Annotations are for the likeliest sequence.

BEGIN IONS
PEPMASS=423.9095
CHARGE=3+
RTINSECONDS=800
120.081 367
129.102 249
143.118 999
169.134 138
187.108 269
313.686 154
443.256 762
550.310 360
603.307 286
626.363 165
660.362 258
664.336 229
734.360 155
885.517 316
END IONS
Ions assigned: 660.36 [y5]; 885.52 [y7 +PK]; 443.26 [y7++]; 550.31 [y9++ +DV]; 129.10 [y1-H2O]; 143.12 [a2]
Top hit: GIDVPKLDREK
Certainty: 90%
Lower-ranked matches: -
Mods: none; Formula: C55H96N16O18; Calculated mass: 1268.7089 Da; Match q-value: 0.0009; Taxon: Eubacterium maltosivorans

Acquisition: This sample is of Eubacterium maltosivorans origin. Sample details: material: cells; medium: basal medium with 2.5 g/L peptone and 2.5 g/L yeast extract; treatment: carnitine; dose: 20 mM; time: late exponential phase. Proteins were digested with trypsin. How were the spectra acquired? On Orbitrap Exploris 480, using HCD.